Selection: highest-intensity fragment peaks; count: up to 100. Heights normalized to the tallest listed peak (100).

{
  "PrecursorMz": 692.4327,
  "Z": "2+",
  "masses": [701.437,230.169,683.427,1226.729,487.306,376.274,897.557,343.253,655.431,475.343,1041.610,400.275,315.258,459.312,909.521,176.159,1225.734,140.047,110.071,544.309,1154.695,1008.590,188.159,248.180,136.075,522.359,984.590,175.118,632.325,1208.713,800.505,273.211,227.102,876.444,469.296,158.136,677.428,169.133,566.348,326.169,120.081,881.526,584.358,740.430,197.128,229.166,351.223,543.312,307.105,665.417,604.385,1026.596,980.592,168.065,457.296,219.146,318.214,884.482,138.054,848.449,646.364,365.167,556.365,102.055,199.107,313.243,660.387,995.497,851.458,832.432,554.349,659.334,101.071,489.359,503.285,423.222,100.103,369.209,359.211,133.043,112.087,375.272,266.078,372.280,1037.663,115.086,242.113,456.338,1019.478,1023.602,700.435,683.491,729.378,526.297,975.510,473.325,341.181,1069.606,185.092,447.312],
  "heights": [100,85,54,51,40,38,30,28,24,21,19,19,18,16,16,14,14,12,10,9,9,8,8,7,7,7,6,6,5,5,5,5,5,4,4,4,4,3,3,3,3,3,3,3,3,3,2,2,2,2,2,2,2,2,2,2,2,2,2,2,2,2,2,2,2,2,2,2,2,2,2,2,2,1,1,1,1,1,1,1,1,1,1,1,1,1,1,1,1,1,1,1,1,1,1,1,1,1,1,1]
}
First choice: [+229.1629]-LGSPVPEVK[+229.1629]
ID confidence: very high
PTMs: a TMT 6/10/11-plex tag on the N-terminus and a TMT 6/10/11-plex tag on K9
Cleavages seen: 8 of 8
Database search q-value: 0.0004
From protein: NSFL1 cofactor p47 (NEMVEDRAFT_v1g113586, A7SCW2)
Location: 287-295
Precursor neutral mass: 1382.851 Da
Peak identities: y_1 376.274, y_2 475.343, y_3 604.385, y_4 701.437, y_4(2+) 351.223, y_5 800.505, y_6 897.557, y_7 984.590, y_8 1041.610, b_1 343.253, b_2 400.275, b_3 487.306, b_4 584.358, b_5 683.427, b_7 909.521, b_8 1008.590, y_8-H2O 1023.602, b_3-H2O 469.296, b_4-H2O 566.348, b_5-H2O 665.417, a_1 315.258, a_2 372.280, a_3 459.312, a_4 556.365, a_5 655.431, a_7 881.526, a_8 980.592, internal-PV-CO 169.133, internal-SP 185.092, internal-PV 197.128, internal-PE-CO 199.107, internal-PE 227.102, internal-GSP 242.113, internal-VPE 326.169, internal-GSPV 341.181, internal-PVPE 423.222, immonium E 102.055, tag ion 230.169

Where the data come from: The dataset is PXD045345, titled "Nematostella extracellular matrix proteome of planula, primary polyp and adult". This sample is of Nematostella vectensis origin. The sample: material: decellularized mesoglea (extracellular matrix). The enzyme used for digestion was trypsin. The instrument was Q Exactive.